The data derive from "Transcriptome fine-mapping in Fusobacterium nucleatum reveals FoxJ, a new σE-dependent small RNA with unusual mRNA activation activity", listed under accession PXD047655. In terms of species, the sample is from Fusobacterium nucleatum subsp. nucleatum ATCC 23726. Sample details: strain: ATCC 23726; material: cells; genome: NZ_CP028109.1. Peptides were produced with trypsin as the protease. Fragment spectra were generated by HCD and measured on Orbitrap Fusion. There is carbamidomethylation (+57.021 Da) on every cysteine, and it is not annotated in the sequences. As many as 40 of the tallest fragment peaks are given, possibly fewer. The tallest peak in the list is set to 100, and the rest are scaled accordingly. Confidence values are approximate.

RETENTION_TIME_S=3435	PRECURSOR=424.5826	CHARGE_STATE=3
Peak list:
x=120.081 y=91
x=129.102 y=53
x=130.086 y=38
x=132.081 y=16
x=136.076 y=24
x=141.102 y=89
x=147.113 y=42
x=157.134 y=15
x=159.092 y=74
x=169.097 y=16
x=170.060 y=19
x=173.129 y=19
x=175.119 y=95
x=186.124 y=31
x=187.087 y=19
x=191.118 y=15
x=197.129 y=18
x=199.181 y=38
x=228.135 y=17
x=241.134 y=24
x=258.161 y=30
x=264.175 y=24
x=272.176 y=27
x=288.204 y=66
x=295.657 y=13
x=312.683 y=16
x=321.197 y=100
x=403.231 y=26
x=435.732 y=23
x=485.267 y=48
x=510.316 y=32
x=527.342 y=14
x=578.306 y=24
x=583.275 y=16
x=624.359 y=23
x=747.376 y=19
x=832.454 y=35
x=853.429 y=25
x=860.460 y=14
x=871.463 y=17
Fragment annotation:
  147.113 y1 +K
  832.454 y7
  129.102 y1-H2O
  130.086 y1-NH3
  199.181 a2
Candidate peptides: {"ILNVTDREAIK": "tentative"}
Observed mass: 1270.726 Da